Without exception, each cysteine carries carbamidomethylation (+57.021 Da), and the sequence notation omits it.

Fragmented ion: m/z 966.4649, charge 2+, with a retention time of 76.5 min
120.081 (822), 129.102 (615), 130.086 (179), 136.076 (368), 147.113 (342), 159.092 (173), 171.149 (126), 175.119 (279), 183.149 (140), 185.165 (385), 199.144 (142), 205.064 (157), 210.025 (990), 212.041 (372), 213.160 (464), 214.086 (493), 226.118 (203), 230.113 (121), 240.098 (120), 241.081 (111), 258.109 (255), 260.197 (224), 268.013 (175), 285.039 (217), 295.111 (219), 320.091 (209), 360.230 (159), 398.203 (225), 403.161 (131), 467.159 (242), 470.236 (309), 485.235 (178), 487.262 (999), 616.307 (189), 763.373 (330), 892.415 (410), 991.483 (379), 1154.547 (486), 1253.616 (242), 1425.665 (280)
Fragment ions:
120.081: immonium F
136.076: immonium Y
175.119: y1
185.165: a2
205.064: M[+15.9949]G internal
213.160: b2
226.118: PQ internal
295.111: FM[+15.9949] internal
320.091: M[+15.9949]GD internal
360.230: b3
467.159: FM[+15.9949]GD internal
470.236: y4-NH3
487.262: y4
616.307: y5
763.373: y6
892.415: y7
991.483: y8
1154.547: y9
1253.616: y10
1425.665: y12
Peptide: VLFM[+15.9949]GDVYVEFEPQSR (99%)
Modified residues: oxidation on M4
Molecular formula: C88H130N20O27S
Calculated monoisotopic mass: 1930.9135 Da
Precursor error: +0.9 ppm
Share of listed intensity explained: 57%
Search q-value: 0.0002
Organism: Treponema denticola

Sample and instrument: In terms of species, the sample is from Treponema denticola ATCC 35405. Sample details: strain: ATCC 35405. Proteolytic enzyme: trypsin. Run on Q Exactive.